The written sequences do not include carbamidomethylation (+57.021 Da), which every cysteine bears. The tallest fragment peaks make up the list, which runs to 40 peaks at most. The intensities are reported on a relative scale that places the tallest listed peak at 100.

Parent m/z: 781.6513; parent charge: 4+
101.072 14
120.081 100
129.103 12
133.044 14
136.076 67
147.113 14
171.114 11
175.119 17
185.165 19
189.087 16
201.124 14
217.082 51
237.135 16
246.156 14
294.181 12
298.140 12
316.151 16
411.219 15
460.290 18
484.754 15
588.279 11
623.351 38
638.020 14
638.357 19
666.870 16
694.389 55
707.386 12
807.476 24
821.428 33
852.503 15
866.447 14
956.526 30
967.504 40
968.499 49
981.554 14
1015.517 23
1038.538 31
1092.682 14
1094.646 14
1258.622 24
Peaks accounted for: 120.08: immonium F, 133.04: immonium C(cam), 136.08: immonium Y, 171.11: int(VA), 175.12: y1, 237.14: b2, 246.16: y2, 411.22: b8++, 460.29: y4, 484.75: b9++, 623.35: y5, 694.39: y6, 707.39: b7, 807.48: y7, 821.43: b8, 967.50: y8, 968.50: b9, 1038.54: y9, 1258.62: y11
Proposed peptides:
1) VHVASVNNFPTAAGLASSAAGYACLAYTLAR	0.90
Mods: only the fixed ones; Calculated mass: 3122.5608 Da; Intensity explained: 62%; Backbone bonds with an ion: 13 of 30; From protein: Diphosphomevalonate decarboxylase (MVD, P53602); Residues: 110-140; Taxon: Homo sapiens; Precursor neutral mass: 3122.576 Da; Order not fixed by the main ion series: V1-H2, V3-N7, P10-A20, G21-Y22, T28-L29

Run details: Species of origin: Homo sapiens. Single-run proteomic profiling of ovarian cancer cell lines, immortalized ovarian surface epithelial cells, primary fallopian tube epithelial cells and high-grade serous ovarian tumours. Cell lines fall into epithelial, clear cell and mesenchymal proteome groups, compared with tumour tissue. Conditions of this sample: material: cell line; strain: TOV112D. The proteins were cleaved with trypsin. MS2 fragmentation method: HCD.